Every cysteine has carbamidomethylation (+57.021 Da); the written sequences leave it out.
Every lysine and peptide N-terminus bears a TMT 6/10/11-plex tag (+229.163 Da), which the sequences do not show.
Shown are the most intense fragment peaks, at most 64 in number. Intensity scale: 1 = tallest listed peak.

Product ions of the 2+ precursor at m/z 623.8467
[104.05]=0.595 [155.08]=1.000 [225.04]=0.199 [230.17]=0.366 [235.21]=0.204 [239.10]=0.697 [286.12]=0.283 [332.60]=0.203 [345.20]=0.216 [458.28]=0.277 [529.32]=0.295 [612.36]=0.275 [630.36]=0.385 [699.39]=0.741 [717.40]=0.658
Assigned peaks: 155.08 [int. PG]; 699.39 [b5-H2O]; 717.40 [b5]; 104.05 [Imm-M]; 630.36 [b4]; 230.17 [intact tag]; 529.32 [b3]; 286.12 [int. PGM]; 458.28 [b2]; 612.36 [b4-H2O]; 345.20 [b1]
Peptide: DLATSIPGML 99%
Explained intensity: 80%
Bond coverage: 5 of 9
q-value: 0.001
Source protein: Lysosomal alpha-glucosidase isoform X1 (gaa2, A0A8M3AXU8)
Taxon: Danio rerio
Peptide ends: one end was not made by the enzyme

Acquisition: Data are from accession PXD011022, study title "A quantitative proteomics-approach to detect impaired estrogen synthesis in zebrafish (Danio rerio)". In terms of species, the sample is from Danio rerio. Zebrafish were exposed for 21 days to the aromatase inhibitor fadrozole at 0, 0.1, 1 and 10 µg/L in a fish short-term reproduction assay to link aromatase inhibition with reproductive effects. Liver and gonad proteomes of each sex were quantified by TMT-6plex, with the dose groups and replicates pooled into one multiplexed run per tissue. Tissue homogenized in urea/thiourea/CHAPS/TEAB; TCEP reduction, iodoacetamide alkylation, overnight trypsin digestion; TMT-6plex labelling and pooling; nanoLC gradient 5–95% acetonitrile, data-dependent acquisition on Q Exactive. The sample: material: liver; time: 21 days exposure. Enzyme: trypsin. Instrument for these spectra: Q Exactive.